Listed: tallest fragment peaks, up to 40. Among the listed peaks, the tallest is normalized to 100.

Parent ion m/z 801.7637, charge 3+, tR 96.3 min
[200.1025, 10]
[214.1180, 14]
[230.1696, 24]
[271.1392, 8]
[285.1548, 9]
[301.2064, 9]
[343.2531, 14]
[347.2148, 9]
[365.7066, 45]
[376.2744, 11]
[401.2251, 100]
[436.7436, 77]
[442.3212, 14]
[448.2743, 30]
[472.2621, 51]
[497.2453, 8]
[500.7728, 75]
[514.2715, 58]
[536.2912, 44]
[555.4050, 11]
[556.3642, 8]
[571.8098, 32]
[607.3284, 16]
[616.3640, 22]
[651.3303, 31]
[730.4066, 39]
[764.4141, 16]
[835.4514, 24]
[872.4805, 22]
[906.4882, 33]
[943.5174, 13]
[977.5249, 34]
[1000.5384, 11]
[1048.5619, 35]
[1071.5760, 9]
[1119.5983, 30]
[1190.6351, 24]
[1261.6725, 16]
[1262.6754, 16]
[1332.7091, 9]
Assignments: 514.2715 [y(5)], 651.3303 [y(6)], 764.4141 [y(7)], 835.4514 [y(8)], 906.4882 [y(9)], 977.5249 [y(10)], 1048.5619 [y(11)], 1119.5983 [y(12)], 1190.6351 [y(13)], 1261.6725 [y(14)], 1332.7091 [y(15)], 301.2064 [b(1)], 448.2743 [b(2)], 616.3640 [b(4)], 730.4066 [b(5)], 872.4805 [b(7)], 943.5174 [b(8)], 1000.5384 [b(9)], 1071.5760 [b(10)], 497.2453 [y(5)-NH3], 200.1025 [internal AAG], 214.1180 [internal AAA], 271.1392 [internal AAAG], 285.1548 [internal AAAA], 230.1696 [whole tag], 1262.6754 [y(14) M+1]
Interpretation: (tmt)-AFPANAAAGAAAAAAAAAIHPNAGR
Est. probability: 99%
Formula: C102[13C]4H168N33[15N]O30 | Monoisotopic mass: 2402.2770 Da | Precursor error: -3.2 ppm | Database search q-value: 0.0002 | Protein match: RNA-binding protein 9, isoform J (Rbp9, M9PBZ2) | Protein positions: 301-325 | Measured neutral mass: 2402.269 Da

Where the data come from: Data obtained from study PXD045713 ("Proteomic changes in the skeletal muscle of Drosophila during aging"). Organism(s): Drosophila melanogaster. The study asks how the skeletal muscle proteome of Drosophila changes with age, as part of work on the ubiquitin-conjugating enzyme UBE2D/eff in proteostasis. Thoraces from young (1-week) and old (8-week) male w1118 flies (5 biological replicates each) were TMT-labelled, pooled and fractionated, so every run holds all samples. Conditions of this sample: run type: fraction series; strain: w1118; material: thorax (skeletal muscle), male; mixed conditions: age 1 week and 8 weeks; fraction: 5. Protein cleavage by trypsin. For these measurements the instrument was Orbitrap Fusion and fragmentation was done by HCD.